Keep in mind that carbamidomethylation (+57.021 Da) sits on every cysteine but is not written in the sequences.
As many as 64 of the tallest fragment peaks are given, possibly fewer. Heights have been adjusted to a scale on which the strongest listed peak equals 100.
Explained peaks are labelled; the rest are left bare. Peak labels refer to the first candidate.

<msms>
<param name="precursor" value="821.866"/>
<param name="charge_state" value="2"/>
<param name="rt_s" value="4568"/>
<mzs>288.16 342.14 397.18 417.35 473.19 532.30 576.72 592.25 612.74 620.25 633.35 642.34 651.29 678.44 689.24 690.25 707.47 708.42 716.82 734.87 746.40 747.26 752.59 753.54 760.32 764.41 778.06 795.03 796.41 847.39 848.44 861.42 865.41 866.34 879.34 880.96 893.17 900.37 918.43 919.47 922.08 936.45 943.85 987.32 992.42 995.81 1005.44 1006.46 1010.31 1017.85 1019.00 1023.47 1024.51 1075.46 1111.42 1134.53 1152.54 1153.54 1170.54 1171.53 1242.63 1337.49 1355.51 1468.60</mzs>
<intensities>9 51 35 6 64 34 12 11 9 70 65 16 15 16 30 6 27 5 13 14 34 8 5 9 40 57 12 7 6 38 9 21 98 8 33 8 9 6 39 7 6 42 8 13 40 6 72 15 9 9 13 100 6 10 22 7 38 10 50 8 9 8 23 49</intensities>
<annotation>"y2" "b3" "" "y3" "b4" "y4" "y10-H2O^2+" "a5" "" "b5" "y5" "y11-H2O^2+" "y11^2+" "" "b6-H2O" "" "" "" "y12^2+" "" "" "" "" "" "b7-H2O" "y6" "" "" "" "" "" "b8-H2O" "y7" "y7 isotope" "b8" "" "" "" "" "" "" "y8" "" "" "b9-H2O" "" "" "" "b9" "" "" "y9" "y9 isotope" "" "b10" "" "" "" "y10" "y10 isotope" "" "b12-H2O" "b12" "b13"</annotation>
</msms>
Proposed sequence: [Gln->pyro-Glu]-QVMMFSATMTDELR [very high]
PTMs: cyclisation to pyroglutamate on the N-terminus; Elemental formula: C69H111N17O23S3; Backbone bonds with an ion: 12 of 13; Protein match: RNA helicase (TCDM_04204, V5B1V6); Position in protein: 219-232; Organism: Trypanosoma cruzi

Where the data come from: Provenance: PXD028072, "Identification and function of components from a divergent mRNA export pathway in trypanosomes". Sample origin: Trypanosoma cruzi Dm28c. The sample: strain: Dm28c; treatment: pull-down bait TcSub2. Peptides were generated by digestion with trypsin. Mass spectrometer used: LTQ Orbitrap XL ETD. Fragment masses are of low resolution, good to about 0.5 m/z.